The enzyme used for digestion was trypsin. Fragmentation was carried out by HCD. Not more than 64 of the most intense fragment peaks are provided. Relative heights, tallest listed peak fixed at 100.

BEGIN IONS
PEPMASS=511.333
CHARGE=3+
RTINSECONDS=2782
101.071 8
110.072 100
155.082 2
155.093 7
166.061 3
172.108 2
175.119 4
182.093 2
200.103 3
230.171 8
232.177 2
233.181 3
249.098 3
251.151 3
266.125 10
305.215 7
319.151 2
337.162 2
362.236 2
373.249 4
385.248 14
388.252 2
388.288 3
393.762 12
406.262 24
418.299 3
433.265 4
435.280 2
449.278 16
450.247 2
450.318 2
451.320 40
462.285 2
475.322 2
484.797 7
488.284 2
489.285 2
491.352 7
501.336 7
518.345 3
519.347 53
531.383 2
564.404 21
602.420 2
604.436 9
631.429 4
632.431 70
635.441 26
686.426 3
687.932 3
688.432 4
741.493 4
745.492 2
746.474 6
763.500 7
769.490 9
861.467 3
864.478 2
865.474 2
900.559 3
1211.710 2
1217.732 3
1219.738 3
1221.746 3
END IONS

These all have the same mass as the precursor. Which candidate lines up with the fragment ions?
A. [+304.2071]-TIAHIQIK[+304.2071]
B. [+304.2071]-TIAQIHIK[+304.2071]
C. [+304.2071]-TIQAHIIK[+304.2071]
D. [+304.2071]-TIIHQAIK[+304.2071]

D
Number of matched b and y ions: 5 for A, 5 for B, 5 for C and 12 for D.

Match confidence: very strong, 99%
Matched peaks: 110.072 (H immonium), 632.431 (b3), 519.347 (b2), 451.320 (y1), 635.441 (y3), 406.262 (b1), 564.404 (y2), 449.278 (b5²⁺), 385.248 (b4²⁺), 266.125 (internal HQ), 604.436 (a3), 769.490 (b4), 101.071 (Q immonium), 763.500 (y4), 501.336 (b2-H2O), 305.215 (whole tag), 491.352 (a2), 484.797 (b6²⁺), 746.474 (y4-NH3), 741.493 (a4), 251.151 (internal IH), 200.103 (internal QA), 900.559 (y5), 745.492 (y4-H2O), 172.108 (internal QA-CO), 337.162 (internal HQA), 450.247 (internal IHQA)